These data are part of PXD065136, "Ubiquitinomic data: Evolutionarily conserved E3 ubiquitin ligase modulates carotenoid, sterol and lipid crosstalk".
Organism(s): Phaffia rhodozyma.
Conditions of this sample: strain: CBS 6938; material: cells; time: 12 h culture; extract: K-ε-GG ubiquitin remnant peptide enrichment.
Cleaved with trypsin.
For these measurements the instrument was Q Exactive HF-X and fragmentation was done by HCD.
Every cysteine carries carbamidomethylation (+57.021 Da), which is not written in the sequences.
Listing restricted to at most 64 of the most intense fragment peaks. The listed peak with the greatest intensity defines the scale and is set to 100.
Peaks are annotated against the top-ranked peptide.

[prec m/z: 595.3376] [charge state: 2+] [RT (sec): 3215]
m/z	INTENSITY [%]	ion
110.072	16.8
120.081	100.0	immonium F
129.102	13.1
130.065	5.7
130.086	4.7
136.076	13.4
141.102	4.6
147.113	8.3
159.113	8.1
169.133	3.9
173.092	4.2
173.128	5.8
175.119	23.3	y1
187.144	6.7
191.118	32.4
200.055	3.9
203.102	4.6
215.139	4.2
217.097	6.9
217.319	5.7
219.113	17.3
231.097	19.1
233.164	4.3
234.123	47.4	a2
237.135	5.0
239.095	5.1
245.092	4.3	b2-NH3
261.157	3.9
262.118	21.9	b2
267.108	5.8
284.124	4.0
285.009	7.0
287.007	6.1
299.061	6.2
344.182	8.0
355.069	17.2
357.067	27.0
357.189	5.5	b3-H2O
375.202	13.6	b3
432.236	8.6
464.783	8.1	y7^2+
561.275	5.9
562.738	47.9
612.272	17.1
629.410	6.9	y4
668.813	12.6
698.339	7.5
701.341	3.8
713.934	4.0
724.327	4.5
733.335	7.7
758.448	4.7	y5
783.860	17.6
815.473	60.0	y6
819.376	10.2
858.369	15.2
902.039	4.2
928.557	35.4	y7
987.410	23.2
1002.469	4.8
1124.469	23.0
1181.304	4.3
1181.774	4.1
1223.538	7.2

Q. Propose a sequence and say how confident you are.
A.
#1 NFLGEK(gg)IVR, probability 99%
Likely interfering peptide: FATEIVHECHEAWR [z=3] - b2 219.113, y3 432.236, y4 561.275, y5 698.339, y6 858.369, y7 987.410, y8 1124.469, y9 1223.538